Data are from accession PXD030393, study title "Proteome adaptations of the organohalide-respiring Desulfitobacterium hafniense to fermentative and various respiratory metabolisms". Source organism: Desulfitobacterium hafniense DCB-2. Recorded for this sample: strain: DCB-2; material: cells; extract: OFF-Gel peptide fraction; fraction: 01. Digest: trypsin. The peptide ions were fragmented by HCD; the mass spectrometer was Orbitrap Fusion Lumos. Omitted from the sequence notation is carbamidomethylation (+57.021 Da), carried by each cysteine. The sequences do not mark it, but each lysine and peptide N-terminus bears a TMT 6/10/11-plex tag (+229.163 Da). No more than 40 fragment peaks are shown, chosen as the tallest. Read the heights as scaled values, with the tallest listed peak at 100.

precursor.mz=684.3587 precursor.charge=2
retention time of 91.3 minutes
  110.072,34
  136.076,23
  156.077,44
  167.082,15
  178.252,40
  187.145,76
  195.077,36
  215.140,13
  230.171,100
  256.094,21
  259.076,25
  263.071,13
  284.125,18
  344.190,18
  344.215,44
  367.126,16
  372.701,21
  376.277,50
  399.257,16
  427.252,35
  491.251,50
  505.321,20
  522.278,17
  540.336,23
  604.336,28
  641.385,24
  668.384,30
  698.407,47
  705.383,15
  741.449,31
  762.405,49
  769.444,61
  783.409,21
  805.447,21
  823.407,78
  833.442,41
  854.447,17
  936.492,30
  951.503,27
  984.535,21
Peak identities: [(110.07, "imm(H)"), (136.08, "imm(Y)"), (156.08, "y1"), (230.17, "whole tag"), (522.28, "b2"), (823.41, "b5"), (936.49, "b6")]
Assignment: YEVSDLIYH (95%)
PTMs: only the fixed ones; Molecular formula: C61[13C]4H95N12[15N]O19; Calculated mass: 1366.6972 Da; Precursor error: +4.1 ppm; Matched intensity: 25%; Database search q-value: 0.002; From protein: Histidine biosynthesis bifunctional protein HisIE (hisI, B8FP25); Protein positions: 194-202; Order taken from the database: Y1-E2, V3-D5, I7-Y8